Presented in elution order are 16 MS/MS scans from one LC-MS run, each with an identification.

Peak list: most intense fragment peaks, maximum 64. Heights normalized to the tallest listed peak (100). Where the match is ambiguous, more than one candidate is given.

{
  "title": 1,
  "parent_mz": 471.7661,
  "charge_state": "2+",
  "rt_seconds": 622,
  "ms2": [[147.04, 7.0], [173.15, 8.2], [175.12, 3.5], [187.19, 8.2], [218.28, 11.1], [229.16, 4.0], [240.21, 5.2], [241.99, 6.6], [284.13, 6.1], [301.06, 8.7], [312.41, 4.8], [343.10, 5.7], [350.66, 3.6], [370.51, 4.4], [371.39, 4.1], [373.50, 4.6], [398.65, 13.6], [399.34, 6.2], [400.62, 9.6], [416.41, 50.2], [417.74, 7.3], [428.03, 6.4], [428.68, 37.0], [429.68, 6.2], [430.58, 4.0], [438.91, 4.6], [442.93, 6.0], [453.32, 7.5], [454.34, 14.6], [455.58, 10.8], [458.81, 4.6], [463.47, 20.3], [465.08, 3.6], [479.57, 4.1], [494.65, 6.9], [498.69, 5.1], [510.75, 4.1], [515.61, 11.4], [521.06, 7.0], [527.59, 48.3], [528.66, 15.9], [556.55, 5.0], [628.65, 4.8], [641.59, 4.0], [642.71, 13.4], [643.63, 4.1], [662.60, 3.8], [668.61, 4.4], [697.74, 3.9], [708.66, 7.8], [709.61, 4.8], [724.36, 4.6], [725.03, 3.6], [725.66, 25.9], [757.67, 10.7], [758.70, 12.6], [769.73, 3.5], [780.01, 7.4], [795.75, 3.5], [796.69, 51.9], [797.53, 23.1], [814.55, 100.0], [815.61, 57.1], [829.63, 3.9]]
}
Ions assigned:
218.28  y2 +AK
428.68  y4 +PL
527.59  y5 +V
642.71  y6 +D
757.67  y7 +D
814.55  y8 +G
416.41  b4
515.61  b5 +V
725.66  b7 +PL
796.69  b8 +A
708.66  b7-NH3
429.68  y4 M+1
528.66  y5 M+1
643.63  y6 M+1
797.53  b8 M+1
815.61  y8 M+1
Ranking:
#1 KGDDVPLAK, 0.99

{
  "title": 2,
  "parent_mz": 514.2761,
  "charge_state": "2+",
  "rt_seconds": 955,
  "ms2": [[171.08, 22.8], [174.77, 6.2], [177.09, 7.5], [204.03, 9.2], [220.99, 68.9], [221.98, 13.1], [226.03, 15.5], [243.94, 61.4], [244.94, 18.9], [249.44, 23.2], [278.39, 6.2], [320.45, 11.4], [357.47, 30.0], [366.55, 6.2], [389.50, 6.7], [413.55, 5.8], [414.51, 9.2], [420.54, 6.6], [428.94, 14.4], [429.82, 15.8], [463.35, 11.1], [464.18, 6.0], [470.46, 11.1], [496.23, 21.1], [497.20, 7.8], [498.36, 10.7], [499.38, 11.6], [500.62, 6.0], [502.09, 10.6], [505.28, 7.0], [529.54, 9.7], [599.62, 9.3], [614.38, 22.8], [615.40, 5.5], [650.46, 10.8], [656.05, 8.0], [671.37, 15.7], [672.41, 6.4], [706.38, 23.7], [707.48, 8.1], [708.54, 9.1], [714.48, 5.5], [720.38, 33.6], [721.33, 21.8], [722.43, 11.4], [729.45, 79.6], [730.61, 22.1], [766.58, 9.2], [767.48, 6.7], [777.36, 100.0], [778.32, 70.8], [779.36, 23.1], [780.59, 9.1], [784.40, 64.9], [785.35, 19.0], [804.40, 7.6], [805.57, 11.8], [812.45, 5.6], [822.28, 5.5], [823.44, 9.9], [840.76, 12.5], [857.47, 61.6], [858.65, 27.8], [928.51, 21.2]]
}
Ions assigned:
357.47  y3 +LPK
499.38  y5 +AA
614.38  y6 +D
729.45  y7 +D
857.47  y8 +Q
928.51  y9 +A
171.08  b2 +VA
671.37  b7
784.40  b8 +L
505.28  precursor-H2O²⁺
615.40  y6 M+1
672.41  b7 M+1
730.61  y7 M+1
785.35  b8 M+1
858.65  y8 M+1
Ranking:
#1 VAQDDAALPK, 0.99

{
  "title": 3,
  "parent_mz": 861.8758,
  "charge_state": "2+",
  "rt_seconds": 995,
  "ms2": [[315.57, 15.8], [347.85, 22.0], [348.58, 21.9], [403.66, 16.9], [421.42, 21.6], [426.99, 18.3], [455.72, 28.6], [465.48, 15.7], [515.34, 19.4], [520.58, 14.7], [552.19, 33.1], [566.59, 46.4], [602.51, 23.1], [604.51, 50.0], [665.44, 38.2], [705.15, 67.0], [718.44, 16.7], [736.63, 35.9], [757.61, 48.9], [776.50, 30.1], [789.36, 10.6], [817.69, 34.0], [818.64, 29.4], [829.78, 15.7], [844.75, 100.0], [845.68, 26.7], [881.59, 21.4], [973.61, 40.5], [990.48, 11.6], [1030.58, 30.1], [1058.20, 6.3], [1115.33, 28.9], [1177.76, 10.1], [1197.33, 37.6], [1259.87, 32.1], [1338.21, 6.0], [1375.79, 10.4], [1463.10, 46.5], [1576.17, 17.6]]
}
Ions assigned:
348.58  y4
757.61  y9
973.61  y11 +DT
1030.58  y12 +G
1177.76  y13 +M[Oxidation]
705.15  y15²⁺ +AC[Carbamidomethyl]
1375.79  b15
665.44  a7
Ranking:
#1 DGAAAC[Carbamidomethyl]M[Oxidation]GDTGGPVVSGGK, 0.90

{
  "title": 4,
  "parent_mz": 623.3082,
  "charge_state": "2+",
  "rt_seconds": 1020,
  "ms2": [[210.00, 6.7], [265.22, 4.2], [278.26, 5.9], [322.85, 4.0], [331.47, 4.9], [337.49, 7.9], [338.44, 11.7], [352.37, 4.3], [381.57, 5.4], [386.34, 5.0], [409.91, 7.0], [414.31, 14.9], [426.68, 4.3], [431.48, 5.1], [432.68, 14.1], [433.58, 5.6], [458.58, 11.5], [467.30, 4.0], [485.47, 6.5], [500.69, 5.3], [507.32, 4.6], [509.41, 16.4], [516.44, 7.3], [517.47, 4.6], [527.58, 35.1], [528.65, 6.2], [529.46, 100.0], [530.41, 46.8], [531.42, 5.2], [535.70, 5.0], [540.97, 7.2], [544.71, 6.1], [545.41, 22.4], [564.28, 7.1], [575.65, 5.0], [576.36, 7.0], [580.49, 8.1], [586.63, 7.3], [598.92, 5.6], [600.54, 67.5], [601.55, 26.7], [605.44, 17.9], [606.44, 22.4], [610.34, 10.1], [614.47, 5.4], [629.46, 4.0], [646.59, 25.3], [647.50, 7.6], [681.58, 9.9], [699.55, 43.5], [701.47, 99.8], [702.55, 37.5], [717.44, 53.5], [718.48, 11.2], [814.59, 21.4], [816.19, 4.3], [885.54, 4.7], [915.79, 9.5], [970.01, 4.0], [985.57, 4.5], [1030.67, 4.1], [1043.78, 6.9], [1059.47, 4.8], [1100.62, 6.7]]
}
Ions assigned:
529.46  y5
600.54  y6 +A
701.47  y7 +T
915.79  y9 +TL
458.58  y9²⁺
1030.67  y10 +D
331.47  b4
545.41  b6 +TL
646.59  b7 +T
717.44  b8 +A
885.54  b10 +PA
1100.62  y11-NH3
699.55  b8-H2O
414.31  b5-H2O or y4-H2O
814.59  y8 or b9
530.41  y5 M+1
601.55  y6 M+1
647.50  b7 M+1
702.55  y7 M+1
718.48  b8 M+1
Ranking:
#1 AGSDTLTAPAGER, 0.99

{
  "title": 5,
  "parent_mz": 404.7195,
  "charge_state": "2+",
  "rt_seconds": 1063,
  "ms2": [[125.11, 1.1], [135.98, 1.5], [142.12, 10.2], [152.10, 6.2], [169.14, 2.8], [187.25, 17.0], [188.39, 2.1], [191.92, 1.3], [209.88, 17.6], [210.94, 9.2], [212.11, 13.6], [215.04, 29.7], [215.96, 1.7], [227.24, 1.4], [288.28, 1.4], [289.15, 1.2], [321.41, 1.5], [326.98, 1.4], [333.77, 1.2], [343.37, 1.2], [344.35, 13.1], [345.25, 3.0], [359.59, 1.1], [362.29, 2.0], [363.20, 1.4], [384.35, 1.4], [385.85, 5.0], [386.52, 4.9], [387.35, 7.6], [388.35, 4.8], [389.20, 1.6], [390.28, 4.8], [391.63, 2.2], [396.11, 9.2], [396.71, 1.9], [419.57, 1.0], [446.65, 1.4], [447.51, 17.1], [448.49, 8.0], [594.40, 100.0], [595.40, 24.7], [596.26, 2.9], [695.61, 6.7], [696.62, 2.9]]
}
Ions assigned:
390.28  y4
447.51  y5 +G
594.40  y6 +F
695.61  y7 +T
215.04  b2 +LT
344.35  b3-H2O
187.25  a2
396.11  precursor-H2O²⁺
595.40  y6 M+1
696.62  y7 M+1
Ranking:
#1 LTFGGSAR, 0.95

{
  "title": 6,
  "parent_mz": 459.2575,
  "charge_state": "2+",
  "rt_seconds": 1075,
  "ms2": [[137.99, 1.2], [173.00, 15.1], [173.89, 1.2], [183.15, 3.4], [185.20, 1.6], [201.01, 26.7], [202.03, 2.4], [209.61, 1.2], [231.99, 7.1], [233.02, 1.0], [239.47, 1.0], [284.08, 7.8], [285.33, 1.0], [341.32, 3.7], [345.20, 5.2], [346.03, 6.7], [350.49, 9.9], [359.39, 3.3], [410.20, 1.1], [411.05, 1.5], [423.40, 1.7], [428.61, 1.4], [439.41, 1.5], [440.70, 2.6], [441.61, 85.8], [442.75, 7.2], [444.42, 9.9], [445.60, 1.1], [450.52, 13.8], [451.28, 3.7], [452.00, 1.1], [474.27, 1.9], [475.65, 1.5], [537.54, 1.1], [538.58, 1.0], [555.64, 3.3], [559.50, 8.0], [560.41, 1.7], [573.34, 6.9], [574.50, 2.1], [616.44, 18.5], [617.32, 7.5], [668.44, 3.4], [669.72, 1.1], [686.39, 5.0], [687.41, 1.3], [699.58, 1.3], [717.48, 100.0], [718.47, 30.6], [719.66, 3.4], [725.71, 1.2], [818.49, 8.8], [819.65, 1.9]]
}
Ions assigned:
231.99  y2 +GR
345.20  y3 +I
444.42  y4 +V
559.50  y5 +D
616.44  y6 +G
717.48  y7 +T
818.49  y8 +T
201.01  b2 +VT
573.34  b6
686.39  b7 +I
350.49  y7-H2O²⁺
183.15  b2-H2O
284.08  b3-H2O
341.32  b4-H2O
668.44  b7-H2O
173.00  a2
450.52  precursor-H2O²⁺
445.60  y4 M+1
560.41  y5 M+1
574.50  b6 M+1
617.32  y6 M+1
687.41  b7 M+1
718.47  y7 M+1
819.65  y8 M+1
Ranking:
#1 VTTGDVIGR, 0.99

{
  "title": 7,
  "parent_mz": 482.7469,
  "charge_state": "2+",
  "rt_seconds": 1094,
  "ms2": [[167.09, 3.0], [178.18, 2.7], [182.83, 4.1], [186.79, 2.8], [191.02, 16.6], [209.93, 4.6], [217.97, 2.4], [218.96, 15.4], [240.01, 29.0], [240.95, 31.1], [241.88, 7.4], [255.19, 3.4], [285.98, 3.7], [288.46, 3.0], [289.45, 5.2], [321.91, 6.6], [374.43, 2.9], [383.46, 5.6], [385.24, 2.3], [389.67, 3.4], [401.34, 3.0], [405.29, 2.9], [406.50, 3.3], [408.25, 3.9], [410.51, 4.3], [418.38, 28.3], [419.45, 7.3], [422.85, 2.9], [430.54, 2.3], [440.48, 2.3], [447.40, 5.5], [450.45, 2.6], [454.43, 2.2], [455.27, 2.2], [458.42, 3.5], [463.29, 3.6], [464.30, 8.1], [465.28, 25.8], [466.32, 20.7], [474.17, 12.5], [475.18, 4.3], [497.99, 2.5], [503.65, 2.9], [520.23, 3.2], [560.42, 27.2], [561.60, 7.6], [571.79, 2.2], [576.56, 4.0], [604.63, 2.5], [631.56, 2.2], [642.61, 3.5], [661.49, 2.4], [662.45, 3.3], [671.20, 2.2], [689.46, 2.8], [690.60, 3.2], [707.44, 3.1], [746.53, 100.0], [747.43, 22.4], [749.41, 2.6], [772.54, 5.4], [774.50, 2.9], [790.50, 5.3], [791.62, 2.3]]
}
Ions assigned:
560.42  y5
689.46  y6 +E
746.53  y7 +G
218.96  b2 +AF
405.29  b4 +GE
790.50  b8
772.54  b8-H2O
191.02  a2
474.17  precursor-H2O²⁺
561.60  y5 M+1
747.43  y7 M+1
791.62  b8 M+1
Ranking:
#1 AFGEGNTIR, 0.99

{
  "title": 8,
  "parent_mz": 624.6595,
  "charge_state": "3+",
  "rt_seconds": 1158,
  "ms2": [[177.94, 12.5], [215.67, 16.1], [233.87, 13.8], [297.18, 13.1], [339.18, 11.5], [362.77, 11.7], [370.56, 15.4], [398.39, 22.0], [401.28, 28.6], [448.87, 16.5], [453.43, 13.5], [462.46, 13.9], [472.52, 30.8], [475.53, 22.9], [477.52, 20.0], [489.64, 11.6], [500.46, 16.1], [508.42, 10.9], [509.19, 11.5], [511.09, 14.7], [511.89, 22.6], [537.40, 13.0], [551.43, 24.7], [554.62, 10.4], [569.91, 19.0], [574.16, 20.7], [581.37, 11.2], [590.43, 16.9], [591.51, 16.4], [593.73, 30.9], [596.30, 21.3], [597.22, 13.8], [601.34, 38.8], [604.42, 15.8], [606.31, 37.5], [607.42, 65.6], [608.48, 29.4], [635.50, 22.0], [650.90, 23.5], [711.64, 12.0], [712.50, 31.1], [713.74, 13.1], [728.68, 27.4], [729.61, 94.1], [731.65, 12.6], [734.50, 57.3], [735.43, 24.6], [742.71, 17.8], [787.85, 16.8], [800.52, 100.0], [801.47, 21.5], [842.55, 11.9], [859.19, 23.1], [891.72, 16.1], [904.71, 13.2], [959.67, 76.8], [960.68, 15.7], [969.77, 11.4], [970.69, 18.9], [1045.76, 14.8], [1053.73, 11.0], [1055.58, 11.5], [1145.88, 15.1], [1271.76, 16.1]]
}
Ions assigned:
500.46  y4
601.34  y5 +T
800.52  y7 +AQ
970.69  y9 +GI
569.91  y11²⁺ +PA
472.52  b5
635.50  b6 +Y
734.50  b7 +V
959.67  b10 +PAG
1271.76  b13 +IAQ
712.50  y6-NH3
398.39  b4-NH3
729.61  y14²⁺ or y6
735.43  b7 M+1
801.47  y7 M+1
960.68  b10 M+1
Ranking:
#1 KGQTGYVPAGIAQTSHEK, 0.99

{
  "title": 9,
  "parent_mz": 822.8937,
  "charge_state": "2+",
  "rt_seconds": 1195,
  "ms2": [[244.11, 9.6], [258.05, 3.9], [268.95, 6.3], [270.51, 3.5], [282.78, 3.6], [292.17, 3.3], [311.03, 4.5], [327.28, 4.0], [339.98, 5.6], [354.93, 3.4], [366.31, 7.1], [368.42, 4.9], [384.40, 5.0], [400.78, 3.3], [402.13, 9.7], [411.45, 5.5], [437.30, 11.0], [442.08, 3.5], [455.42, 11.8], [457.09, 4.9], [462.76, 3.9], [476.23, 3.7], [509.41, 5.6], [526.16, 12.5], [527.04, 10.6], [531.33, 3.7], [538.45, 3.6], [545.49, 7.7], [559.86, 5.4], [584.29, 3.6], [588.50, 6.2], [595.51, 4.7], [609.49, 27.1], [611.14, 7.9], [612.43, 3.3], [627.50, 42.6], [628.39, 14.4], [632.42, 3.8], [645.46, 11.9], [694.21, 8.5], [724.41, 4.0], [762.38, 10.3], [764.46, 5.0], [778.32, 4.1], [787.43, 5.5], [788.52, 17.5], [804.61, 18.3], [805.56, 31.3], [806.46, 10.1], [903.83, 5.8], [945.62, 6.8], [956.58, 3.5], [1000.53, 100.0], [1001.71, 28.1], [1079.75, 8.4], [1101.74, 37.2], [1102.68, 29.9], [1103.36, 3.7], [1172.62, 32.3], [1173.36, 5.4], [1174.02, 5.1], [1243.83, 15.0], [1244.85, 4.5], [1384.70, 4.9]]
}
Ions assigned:
588.50  y5
1000.53  y9
1101.74  y10 +T
1172.62  y11 +A
1243.83  y12 +A
402.13  b5
645.46  b8 +AAT
455.42  b6-H2O
526.16  b7-H2O
627.50  b8-H2O
724.41  b9-H2O
244.11  b3 or y2
628.39  b8-H2O M+1
1001.71  y9 M+1
1102.68  y10 M+1
1244.85  y12 M+1
Ranking:
#1 DGAGTAATPSDITENPK, 0.90

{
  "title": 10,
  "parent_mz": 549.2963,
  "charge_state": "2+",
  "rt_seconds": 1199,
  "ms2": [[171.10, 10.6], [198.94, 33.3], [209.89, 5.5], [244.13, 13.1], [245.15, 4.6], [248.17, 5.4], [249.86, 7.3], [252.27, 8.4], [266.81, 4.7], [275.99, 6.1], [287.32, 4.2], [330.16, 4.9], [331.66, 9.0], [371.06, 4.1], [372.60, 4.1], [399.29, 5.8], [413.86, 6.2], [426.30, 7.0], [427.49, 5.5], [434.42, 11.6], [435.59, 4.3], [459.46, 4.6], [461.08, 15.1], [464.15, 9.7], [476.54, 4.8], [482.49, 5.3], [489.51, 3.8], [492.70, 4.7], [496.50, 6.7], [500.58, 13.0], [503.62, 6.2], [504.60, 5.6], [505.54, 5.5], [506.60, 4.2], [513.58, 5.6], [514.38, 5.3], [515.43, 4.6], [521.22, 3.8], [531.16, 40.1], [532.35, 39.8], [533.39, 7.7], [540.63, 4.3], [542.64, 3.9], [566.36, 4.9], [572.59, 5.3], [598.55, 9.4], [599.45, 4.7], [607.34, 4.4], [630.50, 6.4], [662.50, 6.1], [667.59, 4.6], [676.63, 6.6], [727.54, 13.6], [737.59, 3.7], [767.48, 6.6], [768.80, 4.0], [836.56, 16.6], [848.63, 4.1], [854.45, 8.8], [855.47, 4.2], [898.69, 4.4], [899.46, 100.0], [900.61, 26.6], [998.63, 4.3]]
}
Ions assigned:
244.13  y2 +PK
598.55  y6
727.54  y7 +E
899.46  y9 +GD
998.63  y10 +V
198.94  b2 +VV
767.48  b8
854.45  b9 +S
426.30  y4-H2O
836.56  b9-H2O
171.10  a2
599.45  y6 M+1
855.47  b9 M+1
900.61  y9 M+1
Ranking:
#1 VVGDEGPLSPK, 0.99

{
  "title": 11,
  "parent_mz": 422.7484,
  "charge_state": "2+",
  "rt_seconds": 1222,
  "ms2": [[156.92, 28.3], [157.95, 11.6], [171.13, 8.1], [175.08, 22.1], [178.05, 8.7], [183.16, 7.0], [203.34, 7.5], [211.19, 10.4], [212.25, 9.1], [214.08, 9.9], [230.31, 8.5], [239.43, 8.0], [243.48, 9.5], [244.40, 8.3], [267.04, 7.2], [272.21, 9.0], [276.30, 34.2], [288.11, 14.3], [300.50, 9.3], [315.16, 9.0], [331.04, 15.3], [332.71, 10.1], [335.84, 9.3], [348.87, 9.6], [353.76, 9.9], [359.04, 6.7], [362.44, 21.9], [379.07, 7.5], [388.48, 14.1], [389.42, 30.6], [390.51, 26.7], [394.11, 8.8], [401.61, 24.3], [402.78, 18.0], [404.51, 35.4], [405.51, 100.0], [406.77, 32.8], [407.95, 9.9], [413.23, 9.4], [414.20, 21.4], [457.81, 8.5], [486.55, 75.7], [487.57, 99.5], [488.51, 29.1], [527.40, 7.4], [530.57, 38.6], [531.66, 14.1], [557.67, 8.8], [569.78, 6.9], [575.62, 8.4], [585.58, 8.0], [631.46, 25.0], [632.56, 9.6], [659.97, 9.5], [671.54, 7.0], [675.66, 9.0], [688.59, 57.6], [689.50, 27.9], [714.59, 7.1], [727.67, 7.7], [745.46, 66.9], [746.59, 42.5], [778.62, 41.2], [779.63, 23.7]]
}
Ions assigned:
175.08  y1 +R
288.11  y2 +L
530.57  y4 +EL
631.46  y5 +T
688.59  y6 +G
745.46  y7 +G
214.08  b3 +VGG
315.16  b4 +T
671.54  y6-NH3
727.67  y7-H2O
531.66  y4 M+1
632.56  y5 M+1
689.50  y6 M+1
Ranking:
#1 VGGTELLR, 0.99

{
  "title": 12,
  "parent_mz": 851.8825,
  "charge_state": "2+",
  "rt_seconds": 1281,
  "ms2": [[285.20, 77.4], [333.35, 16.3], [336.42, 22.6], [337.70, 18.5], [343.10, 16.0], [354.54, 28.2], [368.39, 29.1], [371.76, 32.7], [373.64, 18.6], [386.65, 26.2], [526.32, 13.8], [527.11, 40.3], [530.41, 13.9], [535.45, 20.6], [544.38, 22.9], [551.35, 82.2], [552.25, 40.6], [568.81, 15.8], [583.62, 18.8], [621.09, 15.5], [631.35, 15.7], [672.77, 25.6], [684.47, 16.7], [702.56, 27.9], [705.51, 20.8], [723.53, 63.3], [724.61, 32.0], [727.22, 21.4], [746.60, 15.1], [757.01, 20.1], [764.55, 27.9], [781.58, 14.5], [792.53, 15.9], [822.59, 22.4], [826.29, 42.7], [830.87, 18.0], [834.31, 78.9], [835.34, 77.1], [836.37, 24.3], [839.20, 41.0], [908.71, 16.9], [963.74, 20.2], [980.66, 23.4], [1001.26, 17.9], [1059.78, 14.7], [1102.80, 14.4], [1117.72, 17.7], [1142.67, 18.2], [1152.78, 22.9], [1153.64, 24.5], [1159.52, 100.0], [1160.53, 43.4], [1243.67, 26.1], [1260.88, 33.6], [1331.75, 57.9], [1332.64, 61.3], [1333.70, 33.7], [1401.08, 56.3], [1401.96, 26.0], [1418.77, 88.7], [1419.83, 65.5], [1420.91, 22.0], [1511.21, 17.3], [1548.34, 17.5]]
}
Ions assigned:
551.35  y5
723.53  y7 +GD
1102.80  y10 +TYD
1159.52  y11 +G
1260.88  y12 +T
1331.75  y13 +A
1418.77  y14 +S
285.20  b2 +FH
544.38  b5 +SAT
702.56  b7 +GT
980.66  b9 +YD
1152.78  b11 +GD
705.51  y7-H2O
1142.67  y11-NH3
1243.67  y12-NH3
526.32  b5-H2O
684.47  b7-H2O
724.61  y7 M+1
1160.53  y11 M+1
1419.83  y14 M+1
Ranking:
#1 FHSATGTYDGDTGAFR, 0.90

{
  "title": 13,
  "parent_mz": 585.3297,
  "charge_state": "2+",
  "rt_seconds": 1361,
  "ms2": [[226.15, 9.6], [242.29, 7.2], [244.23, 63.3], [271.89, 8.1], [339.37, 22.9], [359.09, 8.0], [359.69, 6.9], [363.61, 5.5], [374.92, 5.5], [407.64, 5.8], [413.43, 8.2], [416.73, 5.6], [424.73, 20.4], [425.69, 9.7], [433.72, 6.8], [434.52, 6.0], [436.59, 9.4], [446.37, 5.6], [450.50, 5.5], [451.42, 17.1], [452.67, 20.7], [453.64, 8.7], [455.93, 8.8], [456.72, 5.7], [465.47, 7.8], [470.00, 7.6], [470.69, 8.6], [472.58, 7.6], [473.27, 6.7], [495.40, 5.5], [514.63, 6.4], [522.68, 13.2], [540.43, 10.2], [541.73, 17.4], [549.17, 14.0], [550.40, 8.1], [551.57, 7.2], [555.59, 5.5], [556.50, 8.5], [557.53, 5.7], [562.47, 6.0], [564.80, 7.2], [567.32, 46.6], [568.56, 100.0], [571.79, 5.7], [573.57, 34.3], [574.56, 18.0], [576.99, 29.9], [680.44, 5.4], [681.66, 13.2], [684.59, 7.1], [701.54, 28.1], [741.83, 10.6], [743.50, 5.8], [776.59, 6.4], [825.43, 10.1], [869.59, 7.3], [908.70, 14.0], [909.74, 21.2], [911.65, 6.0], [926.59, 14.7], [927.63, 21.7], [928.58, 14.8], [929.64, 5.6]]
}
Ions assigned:
244.23  y2 +PK
573.57  y5 +TID
701.54  y6 +Q
928.58  y8 +NI
242.29  b2 +QL
926.59  b8
226.15  y2-H2O
911.65  y8-NH3
339.37  b3-NH3
451.42  b4-H2O
680.44  b6-H2O
929.64  y8 M+1
Ranking:
#1 QLNIQTIDPK, 0.99

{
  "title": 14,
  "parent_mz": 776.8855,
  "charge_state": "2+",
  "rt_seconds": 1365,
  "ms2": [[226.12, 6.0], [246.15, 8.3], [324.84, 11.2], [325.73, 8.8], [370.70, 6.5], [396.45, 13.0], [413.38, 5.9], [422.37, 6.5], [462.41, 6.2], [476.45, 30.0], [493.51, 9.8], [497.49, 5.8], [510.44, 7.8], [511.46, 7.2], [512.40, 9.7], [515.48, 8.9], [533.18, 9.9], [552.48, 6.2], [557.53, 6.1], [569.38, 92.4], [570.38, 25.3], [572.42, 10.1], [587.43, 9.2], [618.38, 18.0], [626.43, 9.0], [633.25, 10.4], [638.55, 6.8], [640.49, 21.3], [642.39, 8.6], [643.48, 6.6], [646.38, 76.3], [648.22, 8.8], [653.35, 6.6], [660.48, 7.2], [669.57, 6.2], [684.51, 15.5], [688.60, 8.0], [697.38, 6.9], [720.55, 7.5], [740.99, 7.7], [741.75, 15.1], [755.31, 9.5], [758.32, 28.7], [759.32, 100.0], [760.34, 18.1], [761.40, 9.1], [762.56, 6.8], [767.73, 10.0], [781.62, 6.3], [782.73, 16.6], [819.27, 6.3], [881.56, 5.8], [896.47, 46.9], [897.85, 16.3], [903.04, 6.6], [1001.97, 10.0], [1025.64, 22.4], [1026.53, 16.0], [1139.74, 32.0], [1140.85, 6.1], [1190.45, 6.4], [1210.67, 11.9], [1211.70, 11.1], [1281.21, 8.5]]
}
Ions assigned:
246.15  y2 +AR
569.38  y5 +PLL
684.51  y6 +D
781.62  y7 +P
896.47  y8 +D
1025.64  y9 +E
1139.74  y10 +N
1210.67  y11 +A
552.48  y5-NH3
396.45  b5-H2O
510.44  b6-H2O
755.31  b8-NH3
570.38  y5 M+1
1026.53  y9 M+1
1140.85  y10 M+1
1211.70  y11 M+1
Ranking:
#1 EAAAANEDPDPLLAR, 0.99

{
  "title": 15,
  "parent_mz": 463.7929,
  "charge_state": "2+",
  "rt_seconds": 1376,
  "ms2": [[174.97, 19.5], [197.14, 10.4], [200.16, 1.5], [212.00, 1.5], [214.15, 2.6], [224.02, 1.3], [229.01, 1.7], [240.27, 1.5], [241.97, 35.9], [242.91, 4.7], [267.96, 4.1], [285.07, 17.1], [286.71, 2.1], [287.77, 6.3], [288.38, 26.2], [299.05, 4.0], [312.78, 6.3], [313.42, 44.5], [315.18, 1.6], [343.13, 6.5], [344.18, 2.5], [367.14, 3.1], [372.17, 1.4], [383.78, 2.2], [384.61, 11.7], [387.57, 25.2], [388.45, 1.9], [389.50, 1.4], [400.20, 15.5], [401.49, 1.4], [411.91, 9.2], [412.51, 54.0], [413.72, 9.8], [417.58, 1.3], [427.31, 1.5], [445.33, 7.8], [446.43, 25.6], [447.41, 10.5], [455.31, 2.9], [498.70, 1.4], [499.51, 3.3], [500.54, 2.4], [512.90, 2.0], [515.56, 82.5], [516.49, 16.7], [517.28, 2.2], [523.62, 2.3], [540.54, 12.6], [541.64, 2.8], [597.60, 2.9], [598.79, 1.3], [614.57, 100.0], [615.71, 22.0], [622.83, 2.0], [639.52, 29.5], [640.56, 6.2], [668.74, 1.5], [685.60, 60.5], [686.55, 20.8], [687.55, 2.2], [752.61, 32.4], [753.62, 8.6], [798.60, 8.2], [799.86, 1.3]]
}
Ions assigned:
288.38  y2 +LR
387.57  y3 +V
515.56  y4 +Q
614.57  y5 +V
685.60  y6 +A
798.60  y7 +L
400.20  y7²⁺
313.42  b4
412.51  b5 +V
540.54  b6 +Q
639.52  b7 +V
752.61  b8 +L
597.60  y5-NH3
388.45  y3 M+1
516.49  y4 M+1
541.64  b6 M+1
598.79  y5-NH3 M+1
615.71  y5 M+1
640.56  b7 M+1
686.55  y6 M+1
753.62  b8 M+1
Ranking:
#1 GALAVQVLR, 0.99

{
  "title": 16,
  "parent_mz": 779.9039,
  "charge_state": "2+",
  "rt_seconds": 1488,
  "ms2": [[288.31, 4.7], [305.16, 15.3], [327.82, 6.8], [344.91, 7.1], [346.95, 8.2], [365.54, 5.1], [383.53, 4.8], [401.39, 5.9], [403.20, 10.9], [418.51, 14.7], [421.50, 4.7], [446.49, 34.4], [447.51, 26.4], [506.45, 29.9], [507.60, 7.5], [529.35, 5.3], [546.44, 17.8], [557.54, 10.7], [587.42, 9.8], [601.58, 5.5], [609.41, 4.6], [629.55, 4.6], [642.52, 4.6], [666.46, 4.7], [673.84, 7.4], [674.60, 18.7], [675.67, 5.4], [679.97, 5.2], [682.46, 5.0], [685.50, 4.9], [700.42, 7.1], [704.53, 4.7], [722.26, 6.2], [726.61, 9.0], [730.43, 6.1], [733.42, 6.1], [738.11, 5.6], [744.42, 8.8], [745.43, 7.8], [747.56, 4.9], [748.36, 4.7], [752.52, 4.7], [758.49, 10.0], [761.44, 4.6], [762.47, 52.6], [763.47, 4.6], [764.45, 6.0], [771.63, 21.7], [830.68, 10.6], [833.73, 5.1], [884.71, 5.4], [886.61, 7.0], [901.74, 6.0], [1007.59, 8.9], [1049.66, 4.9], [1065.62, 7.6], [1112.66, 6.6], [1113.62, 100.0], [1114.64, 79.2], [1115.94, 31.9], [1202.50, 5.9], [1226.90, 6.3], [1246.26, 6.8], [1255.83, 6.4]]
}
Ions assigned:
546.44  y6
674.60  y7 +Q
830.68  y9 +GV
901.74  y10 +A
1113.62  y12 +PD
557.54  y12²⁺
1226.90  y13 +L
446.49  b5
1112.66  b12
884.71  y10-NH3
418.51  a5
758.49  a9
675.67  y7 M+1
1114.64  y12 M+1
Ranking:
#1 GAGFLPDAGVQVTGGGR, 0.90

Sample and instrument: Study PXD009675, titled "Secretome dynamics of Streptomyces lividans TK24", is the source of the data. Species of origin: Streptomyces lividans TK24. Proteolysis was carried out with trypsin. Precursors were fragmented using CID. Fragments were measured at unit resolution, so match them within 0.5 m/z.